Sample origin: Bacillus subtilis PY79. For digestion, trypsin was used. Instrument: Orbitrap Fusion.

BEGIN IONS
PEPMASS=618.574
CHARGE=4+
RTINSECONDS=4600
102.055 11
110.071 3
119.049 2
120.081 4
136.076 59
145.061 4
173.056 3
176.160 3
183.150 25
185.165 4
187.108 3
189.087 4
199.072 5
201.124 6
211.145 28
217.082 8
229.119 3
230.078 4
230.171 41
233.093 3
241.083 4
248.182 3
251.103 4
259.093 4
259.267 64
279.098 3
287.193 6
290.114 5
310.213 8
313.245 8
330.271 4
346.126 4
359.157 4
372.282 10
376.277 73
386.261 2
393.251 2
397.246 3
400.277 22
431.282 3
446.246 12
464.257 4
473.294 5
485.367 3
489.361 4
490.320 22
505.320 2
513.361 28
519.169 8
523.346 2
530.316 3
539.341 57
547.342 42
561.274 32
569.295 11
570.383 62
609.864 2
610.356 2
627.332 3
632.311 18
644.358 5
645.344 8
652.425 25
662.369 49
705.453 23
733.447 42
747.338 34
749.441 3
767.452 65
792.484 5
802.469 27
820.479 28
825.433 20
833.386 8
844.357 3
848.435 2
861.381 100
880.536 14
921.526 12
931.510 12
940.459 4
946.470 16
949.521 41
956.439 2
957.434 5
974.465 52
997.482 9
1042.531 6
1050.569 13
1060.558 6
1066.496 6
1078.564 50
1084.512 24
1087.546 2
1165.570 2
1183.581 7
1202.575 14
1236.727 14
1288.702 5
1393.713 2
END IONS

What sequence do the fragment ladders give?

With a charge of 4+, the precursor at m/z 618.574 amounts to 2470.267 Da as a neutral molecule.

From a start of water plus a proton (19.018), the y ions read from the C-terminal end:
y1 376.277: +357.259 = K(+229.16)
y2 490.320: +114.043 = N
y3 547.342: +57.022 = G
y4 662.369: +115.027 = perhaps D
y5 825.433: +163.064 = Y
y6 940.459: +115.026 = D
y7 997.482: +57.023 = G
y8 1084.512: +87.030 = S
y9 1183.581: +99.069 = V
y11 1393.713: +210.132 = maybe L/I + P; order not shown
From the end of the y ladder to the whole peptide (MH+): 1077.56 = a gap of unknown composition

b series read N-terminus first; origin at a proton (1.007):
b1 287.193: +286.186 = G with the terminal +229.16
b2 400.277: +113.084 = L/I
b3 513.361: +113.084 = L/I
b4 570.383: +57.022 = G
b5 733.447: +163.064 = Y
b6 820.479: +87.032 = S
b7 949.521: +129.042 = E
b8 1078.564: +129.043 = E
b10 1288.702: +210.138 = maybe L/I + P; order not shown

From these steps alone: [TMT6plex]-GLLGYSEE<210.138>VSGDY<115.027>GNK[TMT6plex]. Mass does not tell L from I, so L stands for either.

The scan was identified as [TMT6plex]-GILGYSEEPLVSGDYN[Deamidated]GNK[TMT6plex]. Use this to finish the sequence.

210.138 = PL (calculated 210.137)
115.027 = N[Deamidated] (calculated 115.027)
Whole peptide: calculated 2470.263 Da, measured 2470.267.

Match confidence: 0.99
Peak annotations:
102.055 → imm(E)
136.076 → imm(Y)
145.061 → internal SG
173.056 → internal GD
183.150 → internal PL-CO
187.108 → internal VS
189.087 → internal SE-CO
199.072 → internal SE-H2O
211.145 → internal PL
217.082 → internal SE
230.171 → tag ion
233.093 → internal YS-H2O
241.083 → internal EE-H2O
251.103 → internal YS
259.093 → internal EE
279.098 → internal DY
287.193 → b1+
310.213 → internal PLV
346.126 → internal SEE
359.157 → internal VSGD
372.282 → a2+
376.277 → y1+
397.246 → internal PLVS
400.277 → b2+
473.294 → y2-NH3+
485.367 → a3+
490.320 → y2+
513.361 → b3+
530.316 → y3-NH3+
547.342 → y3+
569.295 → internal PLVSGD
570.383 → b4+
644.358 → y4-H2O+
645.344 → y4-NH3+
662.369 → y4+
705.453 → a5+
733.447 → b5+
792.484 → a6+
802.469 → b6-H2O+
820.479 → b6+
825.433 → y5+
921.526 → a7+
931.510 → b7-H2O+
940.459 → y6+
949.521 → b7+
997.482 → y7+
1050.569 → a8+
1060.558 → b8-H2O+
1066.496 → y8-H2O+
1078.564 → b8+
1084.512 → y8+
1165.570 → y9-H2O+
1183.581 → y9+
1288.702 → b10+
1393.713 → y11+